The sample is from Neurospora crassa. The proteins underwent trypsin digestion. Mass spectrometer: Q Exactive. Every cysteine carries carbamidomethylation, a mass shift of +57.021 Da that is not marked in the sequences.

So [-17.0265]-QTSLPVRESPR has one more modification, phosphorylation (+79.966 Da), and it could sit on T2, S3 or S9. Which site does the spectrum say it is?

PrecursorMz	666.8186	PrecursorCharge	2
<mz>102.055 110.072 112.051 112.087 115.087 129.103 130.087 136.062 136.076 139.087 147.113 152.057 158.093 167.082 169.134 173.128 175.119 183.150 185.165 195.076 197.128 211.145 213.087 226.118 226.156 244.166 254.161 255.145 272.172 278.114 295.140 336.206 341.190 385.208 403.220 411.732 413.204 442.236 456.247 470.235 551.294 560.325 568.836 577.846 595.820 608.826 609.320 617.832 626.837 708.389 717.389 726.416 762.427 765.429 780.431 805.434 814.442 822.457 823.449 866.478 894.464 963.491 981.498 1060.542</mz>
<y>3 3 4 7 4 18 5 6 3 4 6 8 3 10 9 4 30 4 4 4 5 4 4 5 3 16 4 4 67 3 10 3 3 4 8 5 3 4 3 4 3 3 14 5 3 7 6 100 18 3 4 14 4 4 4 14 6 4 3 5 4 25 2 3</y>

Localized to S9: [-17.0265]-QTSLPVRES[+79.9663]PR. ion(s): b(6) at 609.320, b(7) at 765.429 and b(8) at 894.464 | fits: S9 | does not fit: S3. Localization to S9 is in line with b(2) at 213.087, b(6) at 609.320 and b(8) at 894.464; localization to T2 is not.

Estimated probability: 99%
Fragment annotation:
y(1)	175.119
y(2)	272.172
b(2)	213.087
b(4)	413.204
b(6)	609.320
b(7)	765.429
b(8)	894.464
y(1)-17	158.093
y(2)-18	254.161
y(2)-17	255.145
y(3)-98	341.190
y(4)-98	470.235
y(7)-98	822.457
y(7)-98^2	411.732
b(2)-18	195.076
b(9)-98	963.491
b(10)-98	1060.542
a(4)	385.208
a(8)	866.478
prec-98^2	617.832
internal-PV-28	169.134
internal-LP-28	183.150
internal-PV	197.128
internal-LP	211.145
E immonium	102.055
R-17 immonium	112.087